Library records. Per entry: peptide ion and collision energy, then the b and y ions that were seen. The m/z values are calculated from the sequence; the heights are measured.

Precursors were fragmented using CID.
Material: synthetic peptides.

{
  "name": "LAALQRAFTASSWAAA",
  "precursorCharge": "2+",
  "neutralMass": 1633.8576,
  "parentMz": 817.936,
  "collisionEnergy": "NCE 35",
  "productMz": [256.166,369.250,418.208,486.785,497.308,505.241,565.819,569.786,592.273,609.336,633.815,653.409,663.310,690.357,702.375,724.446,725.875,737.894,761.394,764.357,773.412,871.515,911.426,972.562,982.463,1043.600,1130.632,1138.564,1217.664,1266.623,1403.743],
  "rel_int": [2,3,7,2,3,4,4,1,10,3,2,15,23,7,23,20,6,55,3,100,63,64,9,33,8,34,15,6,28,3,7],
  "annotation": ["b3","b4","y4","b9²⁺","b5","y5","b11²⁺","y11²⁺","y6","b12²⁺","y12²⁺","b6","y7","y13²⁺","b13²⁺","b7","y14²⁺","b14²⁺","y15²⁺","y8","b15²⁺","b8","y9","b9","y10","b10","b11","y11","b12","y12","b13"]
}

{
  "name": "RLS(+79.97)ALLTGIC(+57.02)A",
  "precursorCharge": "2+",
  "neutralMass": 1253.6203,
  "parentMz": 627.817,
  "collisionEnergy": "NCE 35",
  "productMz": [250.086,270.192,363.170,418.225,420.191,437.191,503.278,508.228,521.239,583.294,621.312,634.323,734.396,747.407,818.444,835.444,892.465,1005.549],
  "rel_int": [55,2,3,2,15,1,18,2,40,48,6,2,46,3,8,17,7,100],
  "annotation": ["y2","b2","y3","b7²⁺","y4","b3","b9²⁺","b4","y5","b10²⁺","b5","y6","b6","y7","y8","b7","b8","b9"]
}

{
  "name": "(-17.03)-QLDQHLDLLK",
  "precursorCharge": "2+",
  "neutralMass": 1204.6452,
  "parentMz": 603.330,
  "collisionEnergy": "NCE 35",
  "productMz": [225.123,260.197,340.150,369.729,373.281,417.193,433.758,468.209,473.735,488.308,491.272,547.814,605.268,718.352,738.451,833.379,866.509,946.463,981.536,1059.547],
  "rel_int": [7,18,15,8,67,9,13,4,5,65,27,1,2,38,77,100,3,71,3,70],
  "annotation": ["b2","y2","b3","y6²⁺","y3","b7²⁺","y7²⁺","b4","b8²⁺","y4","y8²⁺","y9²⁺","b5","b6","y6","b7","y7","b8","y8","b9"]
}

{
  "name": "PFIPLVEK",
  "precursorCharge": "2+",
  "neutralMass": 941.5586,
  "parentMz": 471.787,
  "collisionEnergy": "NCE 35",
  "productMz": [147.113,244.658,245.128,276.155,349.726,358.213,375.224,455.265,488.308,568.349,585.361,667.418,698.445,796.460,845.513],
  "rel_int": [2,2,71,3,1,32,4,6,1,3,100,4,70,3,23],
  "annotation": ["y1","y4²⁺","b2","y2","y6²⁺","b3","y3","b4","y4","b5","y5","b6","y6","b7","y7"]
}

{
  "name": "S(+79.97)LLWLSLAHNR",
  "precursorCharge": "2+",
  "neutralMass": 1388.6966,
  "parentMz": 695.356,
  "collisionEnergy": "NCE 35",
  "productMz": [281.090,289.162,349.191,394.174,405.733,426.221,497.258,498.772,551.278,555.314,580.253,610.342,611.856,697.374,780.369,810.458,893.453,996.537,1101.549,1109.621,1215.592],
  "rel_int": [4,19,4,57,3,42,63,83,5,87,20,38,66,4,2,100,1,95,11,3,3],
  "annotation": ["b2","y2","y6²⁺","b3","y7²⁺","y3","y4","y8²⁺","b9²⁺","y9²⁺","b4","y5","y10²⁺","y6","b6","y7","b7","y8","b9","y9","b10"]
}

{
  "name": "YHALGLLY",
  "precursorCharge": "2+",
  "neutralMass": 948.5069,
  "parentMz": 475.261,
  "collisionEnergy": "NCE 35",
  "productMz": [182.081,295.165,372.167,384.724,393.729,465.271,485.251,578.355,655.356,768.440],
  "rel_int": [45,27,2,16,2,5,3,1,35,100],
  "annotation": ["y1","y2","b3","b7²⁺","y7²⁺","y4","b4","y5","b6","b7"]
}

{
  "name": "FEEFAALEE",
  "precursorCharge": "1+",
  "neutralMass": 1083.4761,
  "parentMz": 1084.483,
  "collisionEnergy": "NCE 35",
  "productMz": [390.187,406.161,461.224,532.261,553.229,624.266,679.330,695.304,808.372,937.415],
  "rel_int": [2,4,2,8,2,6,10,25,85,100],
  "annotation": ["y3","b3","y4","y5","b4","b5","y6","b6","y7","y8"]
}

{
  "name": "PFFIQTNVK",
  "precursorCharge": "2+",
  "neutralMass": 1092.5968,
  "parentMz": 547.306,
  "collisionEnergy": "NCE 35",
  "productMz": [245.128,246.181,360.224,392.197,461.272,498.779,505.281,589.330,633.340,702.414,734.387,848.430,849.483,947.499,996.551],
  "rel_int": [31,4,3,22,12,2,8,21,5,30,1,2,100,5,12],
  "annotation": ["b2","y2","y3","b3","y4","y8²⁺","b4","y5","b5","y6","b6","b7","y7","b8","y8"]
}

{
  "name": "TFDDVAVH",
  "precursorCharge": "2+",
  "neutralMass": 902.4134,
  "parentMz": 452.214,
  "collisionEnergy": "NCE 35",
  "productMz": [156.077,249.123,255.145,326.182,364.150,401.690,425.251,479.177,540.278,578.246,655.305,802.373],
  "rel_int": [2,34,2,7,7,3,5,3,8,3,100,1],
  "annotation": ["y1","b2","y2","y3","b3","y7²⁺","y4","b4","y5","b5","y6","y7"]
}